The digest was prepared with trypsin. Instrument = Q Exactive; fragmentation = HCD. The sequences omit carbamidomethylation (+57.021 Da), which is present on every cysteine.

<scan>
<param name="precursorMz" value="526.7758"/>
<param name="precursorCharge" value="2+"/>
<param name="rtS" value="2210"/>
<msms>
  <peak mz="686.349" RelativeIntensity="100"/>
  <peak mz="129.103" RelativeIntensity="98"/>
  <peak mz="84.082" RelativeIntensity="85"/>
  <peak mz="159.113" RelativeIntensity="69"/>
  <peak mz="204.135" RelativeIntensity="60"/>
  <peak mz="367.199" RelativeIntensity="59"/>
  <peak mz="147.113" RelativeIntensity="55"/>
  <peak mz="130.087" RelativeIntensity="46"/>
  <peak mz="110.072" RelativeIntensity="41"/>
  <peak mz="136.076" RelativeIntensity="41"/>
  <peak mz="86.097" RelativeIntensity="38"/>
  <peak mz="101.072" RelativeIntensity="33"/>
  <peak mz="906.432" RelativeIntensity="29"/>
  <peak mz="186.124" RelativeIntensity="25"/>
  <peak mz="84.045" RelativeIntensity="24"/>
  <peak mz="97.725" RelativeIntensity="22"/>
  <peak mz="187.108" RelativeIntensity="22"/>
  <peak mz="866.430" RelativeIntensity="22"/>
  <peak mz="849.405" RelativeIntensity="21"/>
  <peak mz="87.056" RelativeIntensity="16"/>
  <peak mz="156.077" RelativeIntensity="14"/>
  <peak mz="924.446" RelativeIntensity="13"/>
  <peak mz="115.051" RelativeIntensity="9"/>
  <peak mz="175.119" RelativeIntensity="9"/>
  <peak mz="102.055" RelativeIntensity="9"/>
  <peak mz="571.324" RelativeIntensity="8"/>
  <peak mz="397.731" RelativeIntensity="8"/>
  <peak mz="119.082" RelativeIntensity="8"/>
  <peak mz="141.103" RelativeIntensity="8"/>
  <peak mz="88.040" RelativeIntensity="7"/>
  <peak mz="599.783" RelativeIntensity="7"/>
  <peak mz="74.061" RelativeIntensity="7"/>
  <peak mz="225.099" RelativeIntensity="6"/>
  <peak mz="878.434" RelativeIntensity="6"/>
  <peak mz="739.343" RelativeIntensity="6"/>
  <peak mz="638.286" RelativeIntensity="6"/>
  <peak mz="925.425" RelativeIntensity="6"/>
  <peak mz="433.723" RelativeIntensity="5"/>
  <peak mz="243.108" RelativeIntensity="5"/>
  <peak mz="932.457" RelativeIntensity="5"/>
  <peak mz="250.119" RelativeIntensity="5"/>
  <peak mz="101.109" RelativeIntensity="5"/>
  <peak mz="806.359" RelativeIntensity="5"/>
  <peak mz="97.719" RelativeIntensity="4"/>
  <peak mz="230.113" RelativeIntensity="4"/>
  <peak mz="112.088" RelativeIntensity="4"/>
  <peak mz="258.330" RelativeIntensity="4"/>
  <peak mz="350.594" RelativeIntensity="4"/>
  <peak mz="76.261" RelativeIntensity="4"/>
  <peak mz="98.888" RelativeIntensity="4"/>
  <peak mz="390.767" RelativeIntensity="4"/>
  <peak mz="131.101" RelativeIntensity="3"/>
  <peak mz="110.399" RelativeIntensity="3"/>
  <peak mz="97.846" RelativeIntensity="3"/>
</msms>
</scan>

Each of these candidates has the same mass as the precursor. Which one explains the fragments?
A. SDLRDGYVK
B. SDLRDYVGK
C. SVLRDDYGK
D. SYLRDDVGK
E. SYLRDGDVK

Answer: C

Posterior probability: 0.99
Peak assignments: Imm-K-NH3 at 84.08; Imm-L/I at 86.10; Imm-D at 88.04; Imm-K at 101.11; Imm-R-NH3 at 112.09; y1-H2O at 129.10; y1-NH3 at 130.09; Imm-Y at 136.08; y1 at 147.11; a2 at 159.11; y2-H2O at 186.12; b2 at 187.11; y2 at 204.14; y3 at 367.20; y7(2+) at 433.72; b5 at 571.32; b6 at 686.35; b7 at 849.41; a8 at 878.43; b8 at 906.43